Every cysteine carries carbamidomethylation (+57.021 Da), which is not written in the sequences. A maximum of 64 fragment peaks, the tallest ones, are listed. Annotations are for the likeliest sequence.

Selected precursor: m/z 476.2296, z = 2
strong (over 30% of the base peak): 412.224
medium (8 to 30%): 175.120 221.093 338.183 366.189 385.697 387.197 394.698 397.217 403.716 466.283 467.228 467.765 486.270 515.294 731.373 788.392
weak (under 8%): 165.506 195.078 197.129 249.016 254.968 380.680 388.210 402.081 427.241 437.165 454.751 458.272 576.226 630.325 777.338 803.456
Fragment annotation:
175.120  y1
387.197  y3
515.294  y4
630.325  y5
731.373  y6
366.189  y6²⁺
788.392  y7
394.698  y7²⁺
221.093  b2
437.165  b4
777.338  b7
385.697  y7-H2O²⁺
467.228  precursor-H2O²⁺
Peptide matches: {"YGTDKPDR": 0.99}
Molecular formula: C40H62N12O15; Matched intensity: 39%; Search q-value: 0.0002; Protein match: Aspartate--tRNA(Asp/Asn) ligase (aspS, O67589); Residues: 291-298; Taxon: Aquifex aeolicus; Measured neutral mass: 950.445 Da; Stretches of unproven order: P6-D7

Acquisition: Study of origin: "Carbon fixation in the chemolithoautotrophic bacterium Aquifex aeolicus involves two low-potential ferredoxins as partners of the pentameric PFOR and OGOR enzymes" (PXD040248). This one is from Aquifex aeolicus. Sample conditions: strain: VF5; material: cells; medium: SME mineral medium with H2/CO2 and thiosulfate; time: late exponential phase; extract: soluble fraction. The protease here was trypsin. Setup: Q Exactive, HCD.